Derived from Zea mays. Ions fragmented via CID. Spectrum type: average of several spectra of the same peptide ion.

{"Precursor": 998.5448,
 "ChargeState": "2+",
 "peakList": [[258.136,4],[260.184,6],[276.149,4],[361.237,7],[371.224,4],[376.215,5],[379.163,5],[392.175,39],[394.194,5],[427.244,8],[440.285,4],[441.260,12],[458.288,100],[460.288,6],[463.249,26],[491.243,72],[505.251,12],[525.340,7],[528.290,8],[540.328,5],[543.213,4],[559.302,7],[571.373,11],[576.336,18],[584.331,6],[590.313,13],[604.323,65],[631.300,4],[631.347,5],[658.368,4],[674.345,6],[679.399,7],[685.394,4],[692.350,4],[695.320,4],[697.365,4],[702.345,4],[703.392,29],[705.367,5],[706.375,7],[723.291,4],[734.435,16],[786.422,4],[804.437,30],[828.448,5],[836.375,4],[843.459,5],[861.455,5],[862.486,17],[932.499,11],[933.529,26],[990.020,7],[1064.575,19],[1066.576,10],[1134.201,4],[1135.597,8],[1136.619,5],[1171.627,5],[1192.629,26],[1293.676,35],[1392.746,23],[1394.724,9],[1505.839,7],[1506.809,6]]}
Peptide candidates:
1. YLDVIVTGAMAQYIPTLK (confidence 99%)
Modified residues: none | Molecular formula: C93H150N20O26S | Share of listed intensity explained: 78%
Assigned peaks: 458.288: y4; 491.243: b4; 604.323: b5; 392.175: b3; 1293.676: y12; 804.437: b7; 703.392: b6; 933.529: y8; 1192.629: y11; 463.249: a4; 1392.746: y13; 1064.575: y9; 576.336: a5; 862.486: y7; 734.435: y6; 441.260: y4-17; 571.373: y5; 932.499: b9; 1135.597: y10; 427.244: int(DVIV); 559.302: y10-18^2+; 361.237: y3; 990.020: precursor-17^2+; 1505.839: y14; 843.459: b8-18; 861.455: b8; 1136.619: y10 13C; 685.394: b6-18; 786.422: b7-18; 440.285: y4-18; 258.136: int(VTG); 371.224: int(IVTG)